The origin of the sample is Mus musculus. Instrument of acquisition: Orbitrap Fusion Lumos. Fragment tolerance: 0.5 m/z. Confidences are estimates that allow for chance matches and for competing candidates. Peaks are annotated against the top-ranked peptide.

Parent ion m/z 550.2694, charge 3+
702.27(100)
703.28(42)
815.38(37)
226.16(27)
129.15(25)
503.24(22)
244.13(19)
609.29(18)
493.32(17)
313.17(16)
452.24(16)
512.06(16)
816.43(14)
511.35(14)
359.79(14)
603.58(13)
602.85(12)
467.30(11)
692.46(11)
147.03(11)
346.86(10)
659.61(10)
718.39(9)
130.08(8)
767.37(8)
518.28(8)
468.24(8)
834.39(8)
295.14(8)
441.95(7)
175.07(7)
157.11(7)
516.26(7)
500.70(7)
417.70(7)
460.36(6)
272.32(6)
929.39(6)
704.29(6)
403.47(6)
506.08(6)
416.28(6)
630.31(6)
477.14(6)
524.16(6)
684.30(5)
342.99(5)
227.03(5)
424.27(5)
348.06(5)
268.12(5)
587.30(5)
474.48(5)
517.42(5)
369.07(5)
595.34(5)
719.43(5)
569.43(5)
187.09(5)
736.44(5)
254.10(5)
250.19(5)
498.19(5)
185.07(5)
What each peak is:
129.15 y1-H2O
147.03 y1
157.11 y3-H3PO4(2+)
226.16 y2-H2O
244.13 y2
268.12 b2-H2O
313.17 y3-H3PO4
417.70 y7(2+)
498.19 b4-H2O
511.35 y5-H3PO4
512.06 y4 or b9-H2O(2+)
516.26 b4
587.30 b5
609.29 y5
684.30 b6-H2O
702.27 b6
736.44 y7-H3PO4
815.38 b7
816.43 b7+i
834.39 y7
Proposed sequence: ERTEADLPKPTS(ph)PK
Confidence: high
Modified residues: phosphorylation on S12; Molecular formula: C67H114N19O27P; Precursor error: -0.3 ppm; Share of listed intensity explained: 48%; Bonds covered: 7 of 13; Protein match: SH3 domain-binding protein 1 (Sh3bp1, P55194); Organism: Mus musculus; Observed mass: 1647.786 Da; Order not fixed by the main ion series: E1-E4, P8-K9, P10-S12